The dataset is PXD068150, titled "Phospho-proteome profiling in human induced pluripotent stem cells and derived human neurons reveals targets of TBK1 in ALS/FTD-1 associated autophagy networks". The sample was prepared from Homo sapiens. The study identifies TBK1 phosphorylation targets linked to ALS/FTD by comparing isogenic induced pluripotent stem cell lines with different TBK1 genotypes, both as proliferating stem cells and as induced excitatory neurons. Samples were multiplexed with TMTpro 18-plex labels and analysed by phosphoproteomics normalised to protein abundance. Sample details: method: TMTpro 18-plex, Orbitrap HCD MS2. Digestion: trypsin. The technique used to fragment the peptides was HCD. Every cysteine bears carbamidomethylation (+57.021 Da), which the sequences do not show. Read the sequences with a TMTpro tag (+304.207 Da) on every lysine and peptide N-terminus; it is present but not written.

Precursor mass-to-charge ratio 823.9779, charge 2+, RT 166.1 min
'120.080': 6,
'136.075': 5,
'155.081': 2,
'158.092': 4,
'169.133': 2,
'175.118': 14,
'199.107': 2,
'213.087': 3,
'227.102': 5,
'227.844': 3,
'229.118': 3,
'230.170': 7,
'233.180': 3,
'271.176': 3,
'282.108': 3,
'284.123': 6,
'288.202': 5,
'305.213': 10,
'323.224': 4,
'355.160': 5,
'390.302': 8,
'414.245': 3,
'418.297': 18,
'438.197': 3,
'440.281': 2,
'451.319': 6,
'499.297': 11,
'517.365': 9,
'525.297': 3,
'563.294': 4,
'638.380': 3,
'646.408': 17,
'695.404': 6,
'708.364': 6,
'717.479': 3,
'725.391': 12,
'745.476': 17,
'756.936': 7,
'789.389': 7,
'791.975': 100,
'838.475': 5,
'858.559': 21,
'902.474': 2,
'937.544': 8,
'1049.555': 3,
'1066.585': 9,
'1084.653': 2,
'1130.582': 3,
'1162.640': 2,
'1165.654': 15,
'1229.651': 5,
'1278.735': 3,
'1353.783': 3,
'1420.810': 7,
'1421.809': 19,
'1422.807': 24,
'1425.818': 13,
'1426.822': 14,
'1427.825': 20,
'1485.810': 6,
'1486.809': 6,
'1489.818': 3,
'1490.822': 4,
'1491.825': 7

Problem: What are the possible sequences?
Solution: LVEVIPEGAM(ox)LR (very high)

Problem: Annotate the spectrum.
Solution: 175.118 (y1); 288.202 (y2); 563.294 (y5); 789.389 (y7); 902.474 (y8); 1130.582 (y10); 1229.651 (y11); 418.297 (b1); 517.365 (b2); 646.408 (b3); 745.476 (b4); 858.559 (b5); 1084.653 (b7); 158.092 (y1-NH3); 271.176 (y2-NH3); 499.297 (y5-CH4SO); 725.391 (y7-CH4SO); 838.475 (y8-CH4SO); 937.544 (y9-CH4SO); 1066.585 (y10-CH4SO); 1165.654 (y11-CH4SO); 390.302 (a1); 717.479 (a4); 791.975 (p-CH4SO++); 284.123 (internal PEG); 355.160 (internal PEGA); 305.213 (whole tag)

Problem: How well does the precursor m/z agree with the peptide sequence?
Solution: m/z (calc) = 823.9772; error = +0.9 ppm.